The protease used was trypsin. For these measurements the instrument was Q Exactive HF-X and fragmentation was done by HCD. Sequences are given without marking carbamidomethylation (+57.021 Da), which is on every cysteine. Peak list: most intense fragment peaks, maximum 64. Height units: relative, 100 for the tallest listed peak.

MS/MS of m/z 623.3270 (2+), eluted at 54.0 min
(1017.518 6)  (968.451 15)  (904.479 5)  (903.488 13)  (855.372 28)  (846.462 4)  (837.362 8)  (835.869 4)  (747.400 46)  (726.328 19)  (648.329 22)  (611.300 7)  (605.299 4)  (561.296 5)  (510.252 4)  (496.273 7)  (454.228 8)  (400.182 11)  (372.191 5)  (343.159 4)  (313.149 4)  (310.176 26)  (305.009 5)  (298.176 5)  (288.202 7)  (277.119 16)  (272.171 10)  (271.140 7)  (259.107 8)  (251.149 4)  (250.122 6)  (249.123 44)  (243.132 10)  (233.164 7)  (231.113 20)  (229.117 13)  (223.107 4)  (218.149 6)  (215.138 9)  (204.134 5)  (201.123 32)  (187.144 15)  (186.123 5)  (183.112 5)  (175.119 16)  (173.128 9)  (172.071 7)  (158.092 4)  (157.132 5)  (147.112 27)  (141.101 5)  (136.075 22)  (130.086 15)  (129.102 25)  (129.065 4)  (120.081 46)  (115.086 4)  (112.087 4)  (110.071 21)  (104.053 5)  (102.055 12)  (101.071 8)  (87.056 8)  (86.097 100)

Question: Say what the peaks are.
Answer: 86.097 [L/I immonium] | 87.056 [N immonium] | 102.055 [E immonium] | 112.087 [R-NH3 immonium] | 158.092 [y1-NH3] | 175.119 [y1] | 201.123 [a2] | 229.117 [b2] | 271.140 [internal NGV] | 288.202 [y2] | 343.159 [b3] | 400.182 [b4] | 561.296 [y5] | 648.329 [y6] | 747.400 [y7] | 846.462 [y8] | 903.488 [y9] | 1017.518 [y10]

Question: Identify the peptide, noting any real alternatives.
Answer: DLNGVVSSGELR
Posterior probability: 99%

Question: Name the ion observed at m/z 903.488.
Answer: You are looking at y9 at m/z 903.488, which corresponds to the last 9 residues (GVVSSGELR), charge 1+.

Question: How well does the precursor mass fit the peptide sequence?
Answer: Calculation gives m/z 623.3253, hence an error of +2.7 ppm.

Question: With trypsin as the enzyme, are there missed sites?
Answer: It has none.

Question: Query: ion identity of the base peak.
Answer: The annotation at m/z 86.097 is L/I immonium, which stands for the immonium ion of leucine or isoleucine.